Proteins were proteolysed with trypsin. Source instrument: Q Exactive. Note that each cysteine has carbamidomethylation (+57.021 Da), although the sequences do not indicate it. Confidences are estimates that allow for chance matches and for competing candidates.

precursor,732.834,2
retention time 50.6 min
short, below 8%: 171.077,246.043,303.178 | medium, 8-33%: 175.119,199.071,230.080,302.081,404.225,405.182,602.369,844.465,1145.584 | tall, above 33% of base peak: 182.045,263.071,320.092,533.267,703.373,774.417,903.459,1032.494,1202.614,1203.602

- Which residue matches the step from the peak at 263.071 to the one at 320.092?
  Delta = 57.021; match: glycine (G) (residue mass 57.021).

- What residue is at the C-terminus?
  The residue is arginine (R).

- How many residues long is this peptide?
  The peptide has 13 residues.

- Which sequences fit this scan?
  {"DM(ox)GLEEAGIETQR": "confident, 99%"}

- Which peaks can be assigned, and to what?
  m/z 175.119: y1
m/z 303.178: y2
m/z 404.225: y3
m/z 533.267: y4
m/z 703.373: y6
m/z 774.417: y7
m/z 903.459: y8
m/z 1032.494: y9
m/z 1145.584: y10
m/z 1202.614: y11
m/z 263.071: b2
m/z 320.092: b3
m/z 199.071: b2-CH4SO
m/z 302.081: b3-H2O

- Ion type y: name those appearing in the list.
  y1, y2, y3, y4, y6, y7, y8, y9, y10 and y11.

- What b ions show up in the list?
  b2 and b3.